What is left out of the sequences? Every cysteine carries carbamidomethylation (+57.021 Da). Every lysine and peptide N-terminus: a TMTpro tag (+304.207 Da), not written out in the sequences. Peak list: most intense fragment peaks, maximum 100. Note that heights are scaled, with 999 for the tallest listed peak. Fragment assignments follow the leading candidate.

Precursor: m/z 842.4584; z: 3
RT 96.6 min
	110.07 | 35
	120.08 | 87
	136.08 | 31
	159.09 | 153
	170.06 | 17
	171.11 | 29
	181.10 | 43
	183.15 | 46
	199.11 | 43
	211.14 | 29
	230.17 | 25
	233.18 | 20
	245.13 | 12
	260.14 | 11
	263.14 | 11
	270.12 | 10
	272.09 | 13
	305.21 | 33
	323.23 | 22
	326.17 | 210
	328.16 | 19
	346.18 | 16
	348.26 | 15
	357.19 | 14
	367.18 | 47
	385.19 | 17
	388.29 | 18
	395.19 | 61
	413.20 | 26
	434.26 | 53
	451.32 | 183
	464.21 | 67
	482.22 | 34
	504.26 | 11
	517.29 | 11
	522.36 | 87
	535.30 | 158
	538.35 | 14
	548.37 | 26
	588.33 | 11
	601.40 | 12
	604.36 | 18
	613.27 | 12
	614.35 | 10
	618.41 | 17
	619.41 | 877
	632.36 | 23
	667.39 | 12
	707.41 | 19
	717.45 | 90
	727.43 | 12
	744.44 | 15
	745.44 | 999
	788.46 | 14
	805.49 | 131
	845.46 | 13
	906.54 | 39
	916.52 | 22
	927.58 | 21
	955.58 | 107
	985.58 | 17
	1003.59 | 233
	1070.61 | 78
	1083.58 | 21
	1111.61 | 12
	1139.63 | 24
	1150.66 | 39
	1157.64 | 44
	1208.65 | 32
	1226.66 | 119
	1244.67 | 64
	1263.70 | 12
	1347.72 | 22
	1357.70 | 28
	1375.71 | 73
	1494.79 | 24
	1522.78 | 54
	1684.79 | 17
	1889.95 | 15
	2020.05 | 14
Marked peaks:
| m/z | ion |
|---|---|
| 451.32 | y1 +K |
| 522.36 | y2 +A |
| 619.41 | y3 +P |
| 805.49 | y4 +W |
| 906.54 | y5 +T |
| 1003.59 | y6 +P |
| 1150.66 | y7 +F |
| 434.26 | b1 +E |
| 535.30 | b2 +T |
| 632.36 | b3 +P |
| 745.44 | b4 +L |
| 955.58 | b6 +PI |
| 1070.61 | b7 +D |
| 1157.64 | b8 +S |
| 1244.67 | b9 +S |
| 1375.71 | b10 +M |
| 1522.78 | b11 +F |
| 601.40 | y3-H2O |
| 788.46 | y4-NH3 |
| 985.58 | y6-H2O |
| 1263.70 | y8-H2O |
| 517.29 | b2-H2O |
| 614.35 | b3-H2O |
| 727.43 | b4-H2O |
| 1139.63 | b8-H2O |
| 1226.66 | b9-H2O |
| 1357.70 | b10-H2O |
| 604.36 | a3 |
| 717.45 | a4 |
| 927.58 | a6 |
| 1347.72 | a10 |
| 1494.79 | a11 |
| 171.11 | int. TP-CO |
| 181.10 | int. TP-H2O |
| 183.15 | int. PL-CO |
| 199.11 | int. TP |
| 211.14 | int. PL |
| 245.13 | int. FP |
| 326.17 | int. PID |
| 328.16 | int. FPT-H2O |
| 346.18 | int. FPT |
| 367.18 | int. PTW-H2O |
| 385.19 | int. PTW |
| 413.20 | int. PIDS |
| 120.08 | immonium F |
| 159.09 | immonium W |
| 305.21 | whole tag |
Peptide: ETPLPIDSSMFPTWPAK
Assignment confidence: 0.99
Close rivals: none close
Modifications: only the fixed ones
Molecular formula: C105[13C]14H183N21[15N]4O32S
Mass error: +0.0 ppm
Cleavages seen: 15 of 16
Observed mass: 2524.353 Da
Order not fixed by the main ion series: P5-I6

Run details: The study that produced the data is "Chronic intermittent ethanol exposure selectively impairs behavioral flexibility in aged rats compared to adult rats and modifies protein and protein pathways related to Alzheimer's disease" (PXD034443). The origin of the sample is Rattus norvegicus. Conditions of this sample: material: hippocampus; time: aged (70 weeks old at start); tmt mix: ethanol gavage and water gavage rats; fraction: 10. The digestion used trypsin. The instrument in this experiment was Q Exactive HF.